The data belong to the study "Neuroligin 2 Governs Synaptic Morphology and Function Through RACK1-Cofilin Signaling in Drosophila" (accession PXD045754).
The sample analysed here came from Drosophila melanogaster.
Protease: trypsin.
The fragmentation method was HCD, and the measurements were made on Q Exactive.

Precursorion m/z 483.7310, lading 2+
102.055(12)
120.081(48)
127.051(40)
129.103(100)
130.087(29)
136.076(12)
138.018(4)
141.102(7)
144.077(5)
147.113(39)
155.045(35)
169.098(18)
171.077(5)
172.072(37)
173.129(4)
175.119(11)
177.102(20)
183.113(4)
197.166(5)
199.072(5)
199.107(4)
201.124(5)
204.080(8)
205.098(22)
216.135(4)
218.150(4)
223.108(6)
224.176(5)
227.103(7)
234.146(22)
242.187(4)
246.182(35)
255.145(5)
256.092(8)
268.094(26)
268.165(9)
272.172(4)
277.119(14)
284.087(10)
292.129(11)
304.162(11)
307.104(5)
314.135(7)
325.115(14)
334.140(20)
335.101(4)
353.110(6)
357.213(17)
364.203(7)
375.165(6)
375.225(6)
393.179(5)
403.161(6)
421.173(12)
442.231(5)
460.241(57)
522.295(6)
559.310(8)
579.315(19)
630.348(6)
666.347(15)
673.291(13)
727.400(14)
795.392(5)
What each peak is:
129.103 → y1-H2O
120.081 → Imm-F
147.113 → y1
172.072 → b2
246.182 → y2
155.045 → b2-NH3
130.087 → y1-NH3
334.140 → int GFE
579.315 → y5
357.213 → y3-H2O
666.347 → y6
421.173 → int ESGF
102.055 → Imm-E
292.129 → int SGF
284.087 → b3-NH3
522.295 → y4
375.225 → y3
144.077 → a2
795.392 → y7
Plausible peptides:
* GNESGFEVK - 99%
Modified residues: none; Elemental formula: C41H63N11O16; Mass error: +2.1 ppm; Explained intensity: 50%; Bonds covered: 7 of 8; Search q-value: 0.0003; Observed mass: 965.447 Da